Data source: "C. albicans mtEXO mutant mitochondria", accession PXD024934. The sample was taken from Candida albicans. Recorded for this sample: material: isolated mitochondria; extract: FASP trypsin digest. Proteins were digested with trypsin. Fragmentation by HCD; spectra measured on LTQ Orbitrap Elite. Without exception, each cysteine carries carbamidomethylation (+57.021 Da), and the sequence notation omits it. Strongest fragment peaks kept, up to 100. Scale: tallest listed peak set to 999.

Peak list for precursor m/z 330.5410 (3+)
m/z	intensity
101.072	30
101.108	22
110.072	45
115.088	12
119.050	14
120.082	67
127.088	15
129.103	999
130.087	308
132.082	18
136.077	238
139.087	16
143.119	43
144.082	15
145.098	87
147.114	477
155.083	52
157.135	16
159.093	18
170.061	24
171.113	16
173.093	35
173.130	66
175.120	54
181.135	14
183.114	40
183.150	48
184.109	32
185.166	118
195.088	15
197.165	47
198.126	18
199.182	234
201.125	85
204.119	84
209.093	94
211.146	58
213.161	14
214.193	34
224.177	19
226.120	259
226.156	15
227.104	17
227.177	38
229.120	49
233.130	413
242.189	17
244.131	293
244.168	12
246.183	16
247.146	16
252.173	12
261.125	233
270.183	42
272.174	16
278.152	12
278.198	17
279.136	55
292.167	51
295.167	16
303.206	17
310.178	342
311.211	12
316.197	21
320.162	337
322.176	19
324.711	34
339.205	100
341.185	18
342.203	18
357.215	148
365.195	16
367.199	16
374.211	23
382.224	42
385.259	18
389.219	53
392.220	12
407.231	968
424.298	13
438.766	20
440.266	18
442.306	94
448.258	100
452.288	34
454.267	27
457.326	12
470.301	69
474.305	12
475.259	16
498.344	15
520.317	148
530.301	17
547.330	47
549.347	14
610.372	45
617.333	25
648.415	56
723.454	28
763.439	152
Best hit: IIDKIPYK
Confidence: 99%
Alternative assignments: none found
Modifications: none | Formula: C48H80N10O12 | Theoretical neutral mass: 988.5957 Da | Error: +5.5 ppm | Matched intensity: 56% | Backbone bonds with an ion: 7 of 7 | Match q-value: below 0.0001 | From protein: Uncharacterized protein (CAALFM_C202310WA, A0A1D8PGJ9) | Observed mass: 988.601 Da | Order not shown by the fragments: none
Matched peaks: K immonium at 101.108, y1-H2O at 129.103, y1-NH3 at 130.087, Y immonium at 136.077, y1 at 147.114, a2 at 199.182, y3²⁺ at 204.119, b2 at 227.177, y2-H2O at 292.167, y2 at 310.178, y5-NH3²⁺ at 316.197, y5²⁺ at 324.711, b3 at 342.203, int. IDK at 357.215, int. IPY at 374.211, y6²⁺ at 382.224, y3-H2O at 389.219, y3 at 407.231, y7²⁺ at 438.766, a4 at 442.306, b4-H2O at 452.288, int. DKIP at 454.267, b4 at 470.301, y4 at 520.317, y5 at 648.415, y6 at 763.439